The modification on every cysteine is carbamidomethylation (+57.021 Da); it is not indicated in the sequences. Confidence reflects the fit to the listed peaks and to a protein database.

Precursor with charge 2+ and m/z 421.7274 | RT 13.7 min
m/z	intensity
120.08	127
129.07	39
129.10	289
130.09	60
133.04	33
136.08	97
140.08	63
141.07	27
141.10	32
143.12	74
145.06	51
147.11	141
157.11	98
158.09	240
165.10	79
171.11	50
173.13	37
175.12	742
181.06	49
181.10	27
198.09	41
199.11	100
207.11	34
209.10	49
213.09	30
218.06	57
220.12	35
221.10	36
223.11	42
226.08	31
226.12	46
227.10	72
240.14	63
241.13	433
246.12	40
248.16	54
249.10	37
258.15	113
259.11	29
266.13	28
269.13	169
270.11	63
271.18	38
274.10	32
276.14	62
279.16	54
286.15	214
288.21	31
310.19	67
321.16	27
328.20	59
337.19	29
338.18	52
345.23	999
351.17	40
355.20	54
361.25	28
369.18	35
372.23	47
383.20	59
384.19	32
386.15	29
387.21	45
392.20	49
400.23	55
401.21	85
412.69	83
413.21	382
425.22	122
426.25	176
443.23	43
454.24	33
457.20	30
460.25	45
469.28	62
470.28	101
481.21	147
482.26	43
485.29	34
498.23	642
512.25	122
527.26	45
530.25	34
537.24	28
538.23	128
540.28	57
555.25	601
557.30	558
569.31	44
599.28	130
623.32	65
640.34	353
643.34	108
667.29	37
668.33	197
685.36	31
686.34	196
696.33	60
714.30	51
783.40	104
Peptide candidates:
* REPDGIR: very strong
Modifications: none | Formula: C34H59N13O12 | Monoisotopic mass: 841.4406 Da | Explained intensity: 59% | Organism: Mus musculus | Stretches of unproven order: none
Identified fragments: 175.12 y1 | 288.21 y2 | 345.23 y3 | 460.25 y4 | 557.30 y5 | 279.16 y5²⁺ | 686.34 y6 | 286.15 b2 | 383.20 b3 | 498.23 b4 | 555.25 b5 | 668.33 b6 | 157.11 y1-H2O | 158.09 y1-NH3 | 271.18 y2-NH3 | 328.20 y3-NH3 | 443.23 y4-NH3 | 540.28 y5-NH3 | 269.13 b2-NH3 | 481.21 b4-NH3 | 537.24 b5-H2O | 538.23 b5-NH3 | 527.26 a5 | 640.34 a6 | 413.21 precursor-NH3²⁺ | 143.12 internal-GI-CO | 171.11 internal-GI | 199.11 internal-EP-CO | 213.09 internal-PD | 227.10 internal-EP | 270.11 internal-PDG

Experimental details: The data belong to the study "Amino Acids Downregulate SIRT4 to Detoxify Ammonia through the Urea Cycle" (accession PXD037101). The sample was taken from Mus musculus. Conditions of this sample: material: liver; extract: carbamyl-lysine peptide immunoenrichment. Digestion: trypsin. Instrument = Orbitrap Fusion Lumos; fragmentation = HCD.